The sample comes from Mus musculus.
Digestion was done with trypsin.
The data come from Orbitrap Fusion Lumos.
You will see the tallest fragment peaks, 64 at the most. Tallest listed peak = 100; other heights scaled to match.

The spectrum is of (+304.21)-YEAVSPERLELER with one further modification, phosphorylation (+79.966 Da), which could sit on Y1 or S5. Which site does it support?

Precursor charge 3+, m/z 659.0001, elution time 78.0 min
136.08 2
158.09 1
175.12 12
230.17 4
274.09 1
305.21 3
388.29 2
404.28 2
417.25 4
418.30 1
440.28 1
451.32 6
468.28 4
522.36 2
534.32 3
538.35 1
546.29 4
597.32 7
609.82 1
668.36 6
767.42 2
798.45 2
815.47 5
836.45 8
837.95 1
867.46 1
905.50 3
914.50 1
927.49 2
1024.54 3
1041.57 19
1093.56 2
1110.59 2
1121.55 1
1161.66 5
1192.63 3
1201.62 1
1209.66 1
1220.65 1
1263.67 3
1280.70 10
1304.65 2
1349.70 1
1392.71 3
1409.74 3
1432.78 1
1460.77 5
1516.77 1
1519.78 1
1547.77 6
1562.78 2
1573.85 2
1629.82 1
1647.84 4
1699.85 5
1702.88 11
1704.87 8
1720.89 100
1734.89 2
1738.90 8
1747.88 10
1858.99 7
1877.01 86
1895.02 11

S5 carries the modification: (+304.21)-YEAVS(+79.97)PERLELER. b1 at 468.28, b2 at 597.32 and b3 at 668.36 can be matched with the modification on S5, but not with it on Y1.

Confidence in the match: 0.99
What each peak is: 136.08 (imm. Y), 158.09 (y1-NH3), 175.12 (y1), 305.21 (whole tag), 417.25 (y3), 440.28 (a1), 468.28 (b1), 546.29 (y4), 597.32 (b2), 609.82 (b8-H3PO4(2+)), 668.36 (b3), 767.42 (b4), 798.45 (y6-NH3), 815.47 (y6), 836.45 (b5-H3PO4), 927.49 (y7-NH3), 1024.54 (y8-NH3), 1041.57 (y8), 1110.59 (y9-H3PO4), 1209.66 (y10-H3PO4), 1280.70 (y11-H3PO4), 1409.74 (y12-H3PO4), 1460.77 (b10-H3PO4), 1573.85 (b11-H3PO4)